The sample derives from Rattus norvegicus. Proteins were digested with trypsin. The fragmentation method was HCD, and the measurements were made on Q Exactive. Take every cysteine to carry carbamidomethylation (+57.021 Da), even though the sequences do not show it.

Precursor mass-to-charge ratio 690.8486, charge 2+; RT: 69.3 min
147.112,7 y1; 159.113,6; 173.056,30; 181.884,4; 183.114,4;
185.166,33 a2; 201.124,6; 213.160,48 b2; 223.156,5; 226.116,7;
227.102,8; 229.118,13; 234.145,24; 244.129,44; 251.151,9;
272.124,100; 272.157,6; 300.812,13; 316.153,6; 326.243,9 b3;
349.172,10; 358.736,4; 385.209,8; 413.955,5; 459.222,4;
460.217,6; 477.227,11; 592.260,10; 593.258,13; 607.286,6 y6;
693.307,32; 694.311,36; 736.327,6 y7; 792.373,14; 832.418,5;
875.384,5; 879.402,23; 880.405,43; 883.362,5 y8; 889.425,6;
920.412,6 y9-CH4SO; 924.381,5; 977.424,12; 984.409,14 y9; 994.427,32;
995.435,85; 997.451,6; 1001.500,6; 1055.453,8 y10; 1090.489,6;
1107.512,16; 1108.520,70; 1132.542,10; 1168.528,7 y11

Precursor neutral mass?
With 1.00728 as the proton mass, (m/z − 1.00728) × 2 = 1379.683 Da.

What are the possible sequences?
VLLATM[Oxidation]ESMNAGK
Confidence in the match: 99%

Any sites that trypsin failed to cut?
Count: 0.

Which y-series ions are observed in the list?
y1, y6, y7, y8, y9, y10 and y11.

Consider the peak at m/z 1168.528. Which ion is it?
The m/z 1168.528 peak is y11, meaning the last 11 residues (LATMESMNAGK), charge 1+.

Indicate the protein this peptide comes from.
Aldehyde dehydrogenase, cytosolic 1 (Aldh1a7, P13601), residues 101 to 113.